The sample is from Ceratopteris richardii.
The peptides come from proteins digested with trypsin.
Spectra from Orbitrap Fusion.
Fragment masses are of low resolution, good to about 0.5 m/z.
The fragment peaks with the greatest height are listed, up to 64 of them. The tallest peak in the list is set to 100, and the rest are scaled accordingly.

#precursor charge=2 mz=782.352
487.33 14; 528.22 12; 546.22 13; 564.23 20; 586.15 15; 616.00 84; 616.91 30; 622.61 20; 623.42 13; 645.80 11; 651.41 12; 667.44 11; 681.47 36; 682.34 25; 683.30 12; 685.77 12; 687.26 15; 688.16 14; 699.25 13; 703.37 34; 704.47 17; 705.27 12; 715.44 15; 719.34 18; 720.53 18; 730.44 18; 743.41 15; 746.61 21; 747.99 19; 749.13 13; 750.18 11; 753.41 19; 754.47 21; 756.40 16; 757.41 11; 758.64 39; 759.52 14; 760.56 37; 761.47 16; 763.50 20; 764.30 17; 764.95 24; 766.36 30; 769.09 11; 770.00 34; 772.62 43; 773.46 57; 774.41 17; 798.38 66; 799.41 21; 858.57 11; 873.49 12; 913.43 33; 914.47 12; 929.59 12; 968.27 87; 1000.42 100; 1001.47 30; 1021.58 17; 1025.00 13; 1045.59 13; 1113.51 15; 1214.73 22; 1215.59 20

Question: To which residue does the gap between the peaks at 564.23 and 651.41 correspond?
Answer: Observed 87.18, residue mass 87.03, matched to serine (S).

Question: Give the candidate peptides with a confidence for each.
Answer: SFDTLSDPDFYTR
Estimated probability: 0.99

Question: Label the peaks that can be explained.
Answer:
- b5-H2O, 546.22
- b5, 564.23
- b6, 651.41
- b7, 766.36
- precursor-H2O++, 773.46
- y6, 798.38
- y6 iso1, 799.41
- y7, 913.43
- y7 iso1, 914.47
- y8, 1000.42
- y8 iso1, 1001.47
- y9, 1113.51
- y10, 1214.73
- y10 iso1, 1215.59

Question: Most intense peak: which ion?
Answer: It is y8 at m/z 1000.42: the last 8 residues (SDPDFYTR), charge 1+.

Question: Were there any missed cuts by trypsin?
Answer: Zero.

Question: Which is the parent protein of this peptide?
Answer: Phosphoinositide phospholipase C (KP509_05G054300, A0A8T2UNS7), residues 462 to 474.

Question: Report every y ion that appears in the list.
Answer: y6, y7, y8, y9 and y10.